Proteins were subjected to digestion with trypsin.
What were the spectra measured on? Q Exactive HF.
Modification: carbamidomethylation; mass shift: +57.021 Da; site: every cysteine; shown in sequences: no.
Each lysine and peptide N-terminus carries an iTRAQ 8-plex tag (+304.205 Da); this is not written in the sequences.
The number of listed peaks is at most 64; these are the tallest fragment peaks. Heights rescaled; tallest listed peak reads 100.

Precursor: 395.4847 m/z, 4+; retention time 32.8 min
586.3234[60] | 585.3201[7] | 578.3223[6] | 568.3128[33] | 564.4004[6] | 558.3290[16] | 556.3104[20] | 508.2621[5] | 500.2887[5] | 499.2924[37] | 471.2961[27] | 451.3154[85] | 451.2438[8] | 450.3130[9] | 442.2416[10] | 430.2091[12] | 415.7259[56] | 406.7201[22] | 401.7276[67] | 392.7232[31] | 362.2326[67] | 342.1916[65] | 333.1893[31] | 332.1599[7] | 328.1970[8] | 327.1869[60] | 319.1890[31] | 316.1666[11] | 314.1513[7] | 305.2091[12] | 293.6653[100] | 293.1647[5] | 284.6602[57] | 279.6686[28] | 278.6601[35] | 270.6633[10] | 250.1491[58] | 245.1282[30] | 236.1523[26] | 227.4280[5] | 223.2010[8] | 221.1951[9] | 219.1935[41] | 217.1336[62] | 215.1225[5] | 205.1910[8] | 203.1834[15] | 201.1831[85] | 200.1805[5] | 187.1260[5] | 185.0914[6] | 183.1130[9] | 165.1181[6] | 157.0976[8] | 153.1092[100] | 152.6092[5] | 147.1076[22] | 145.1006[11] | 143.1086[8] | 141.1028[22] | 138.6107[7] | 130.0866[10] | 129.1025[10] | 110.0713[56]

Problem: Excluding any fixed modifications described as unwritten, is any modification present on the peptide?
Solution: No reportable modification.

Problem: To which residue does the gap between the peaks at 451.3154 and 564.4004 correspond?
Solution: Observed difference: 113.0850. Matching residue: leucine or isoleucine (L/I). Residue mass: 113.0841.

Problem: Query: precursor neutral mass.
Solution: First m/z − 1.00728, then × 4: 1577.910 Da.

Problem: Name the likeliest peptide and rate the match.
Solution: {"GHSPFANLK": "very strong"}

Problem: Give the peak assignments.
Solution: 110.0713 = H immonium, 157.0976 = internal SP-CO, 185.0914 = internal SP, 217.1336 = internal PF-CO, 245.1282 = internal PF, 250.1491 = b2++, 284.6602 = b3-H2O++, 293.6653 = b3++, 305.2091 = cleaved tag, 314.1513 = internal SPF-H2O, 316.1666 = internal PFA, 332.1599 = internal SPF, 333.1893 = b4-H2O++, 342.1916 = b4++, 362.2326 = b1, 406.7201 = b5-H2O++, 415.7259 = b5++, 430.2091 = internal PFAN, 442.2416 = b6-H2O++, 451.2438 = b6++, 451.3154 = y1, 471.2961 = a2, 499.2924 = b2, 508.2621 = b7++, 558.3290 = a3, 564.4004 = y2, 568.3128 = b3-H2O, 586.3234 = b3

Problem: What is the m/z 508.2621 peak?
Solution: The peak at m/z 508.2621 comes from b7++, that is, the first 7 residues (GHSPFAN), charge 2+.

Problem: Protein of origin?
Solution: Inhibin beta A chain (A0A8C2N7M2), residues 464 to 472; the same sequence is also encoded elsewhere (other genes: 2).